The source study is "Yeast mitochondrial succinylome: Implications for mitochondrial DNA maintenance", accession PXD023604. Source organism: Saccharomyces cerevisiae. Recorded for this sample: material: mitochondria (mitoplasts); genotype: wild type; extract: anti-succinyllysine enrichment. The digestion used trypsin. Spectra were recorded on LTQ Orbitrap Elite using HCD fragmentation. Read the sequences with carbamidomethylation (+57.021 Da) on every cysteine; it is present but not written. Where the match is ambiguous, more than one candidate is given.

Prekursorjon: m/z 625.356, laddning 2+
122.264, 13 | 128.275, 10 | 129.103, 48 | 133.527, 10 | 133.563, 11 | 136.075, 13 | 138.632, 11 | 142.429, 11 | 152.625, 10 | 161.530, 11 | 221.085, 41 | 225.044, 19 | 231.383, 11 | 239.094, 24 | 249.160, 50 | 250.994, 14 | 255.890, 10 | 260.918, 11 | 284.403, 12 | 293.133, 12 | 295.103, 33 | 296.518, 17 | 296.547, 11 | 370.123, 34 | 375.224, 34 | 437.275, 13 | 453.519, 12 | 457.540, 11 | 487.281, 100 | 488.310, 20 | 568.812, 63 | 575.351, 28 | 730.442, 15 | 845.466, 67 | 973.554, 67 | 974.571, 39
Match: LYKDEIIK[Succinyl]K - probable
PTMs: succinylation on K8 | Elemental formula: C58H96N12O18 | Calculated monoisotopic mass: 1248.6966 Da | Share of listed intensity explained: 52% | Backbone bonds with an ion: 6 of 8 | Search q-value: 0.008 | Protein match: Dihydrolipoyllysine-residue succinyltransferase component of 2-oxoglutarate dehydrogenase complex, mitochondrial (KGD2, P19262) | Taxon: Saccharomyces cerevisiae | Observed mass: 1248.697 Da
Explained peaks:
mz,ion
129.103,y(1)-H2O
136.075,Imm-Y
249.160,a(2)
375.224,y(2)
487.281,y(7)^2
488.310,y(3)
568.812,y(8)^2
730.442,y(5)
845.466,y(6)
973.554,y(7)